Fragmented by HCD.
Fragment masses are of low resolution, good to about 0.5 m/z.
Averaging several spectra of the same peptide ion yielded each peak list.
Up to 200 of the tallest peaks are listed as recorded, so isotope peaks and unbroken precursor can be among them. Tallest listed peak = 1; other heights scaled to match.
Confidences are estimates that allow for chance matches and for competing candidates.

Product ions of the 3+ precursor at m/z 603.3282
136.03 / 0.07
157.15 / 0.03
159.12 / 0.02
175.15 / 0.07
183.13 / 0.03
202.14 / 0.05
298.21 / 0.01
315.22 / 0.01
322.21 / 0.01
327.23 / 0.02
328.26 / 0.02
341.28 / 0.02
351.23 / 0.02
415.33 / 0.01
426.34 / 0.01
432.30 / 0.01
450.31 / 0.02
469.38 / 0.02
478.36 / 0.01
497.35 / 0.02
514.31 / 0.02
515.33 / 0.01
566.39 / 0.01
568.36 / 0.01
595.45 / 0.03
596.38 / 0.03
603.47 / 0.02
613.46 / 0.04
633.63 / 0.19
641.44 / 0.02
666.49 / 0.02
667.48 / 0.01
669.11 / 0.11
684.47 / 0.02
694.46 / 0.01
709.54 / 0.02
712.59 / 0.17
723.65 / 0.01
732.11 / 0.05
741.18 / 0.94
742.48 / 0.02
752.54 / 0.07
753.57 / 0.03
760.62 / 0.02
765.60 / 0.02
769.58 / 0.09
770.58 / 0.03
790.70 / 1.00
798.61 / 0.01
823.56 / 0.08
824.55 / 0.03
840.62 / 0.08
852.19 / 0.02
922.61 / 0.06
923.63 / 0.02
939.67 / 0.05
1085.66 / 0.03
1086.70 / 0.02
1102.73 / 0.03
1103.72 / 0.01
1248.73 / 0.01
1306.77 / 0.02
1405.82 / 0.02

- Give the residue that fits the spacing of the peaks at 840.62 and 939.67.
  The gap is 99.05, which matches valine (V), residue mass 99.07.

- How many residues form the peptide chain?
  Number of residues: 16.

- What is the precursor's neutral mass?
  Using (m/z − 1.00728) × 3, the mass is 1806.963 Da.

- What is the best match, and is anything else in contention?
  1. DIVGSAYYVAPEVLRR (prob. 0.99)

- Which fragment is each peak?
  Y immonium 136.03, y_1-H2O 157.15, y_1 175.15, y_10 2+ or b_12 2+ 633.63, y_11 2+ 669.11, y_12 2+ 712.59, y_13-H2O 2+ 732.11, y_13 2+ 741.18, y_6-NH3 752.54, y_6-NH3 isotope 753.57, y_6 769.58, y_6 isotope 770.58, y_14 2+ 790.70, y_7-NH3 823.56, y_7-NH3 isotope 824.55, y_7 840.62, y_8-NH3 922.61, y_8-NH3 isotope 923.63, y_8 939.67, y_9-NH3 1085.66, y_9-NH3 isotope 1086.70, y_9 1102.73, y_9 isotope 1103.72

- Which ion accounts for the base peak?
  The ion y_14 2+ gives the peak at m/z 790.70; it corresponds to the last 14 residues (VGSAYYVAPEVLRR), charge 2+.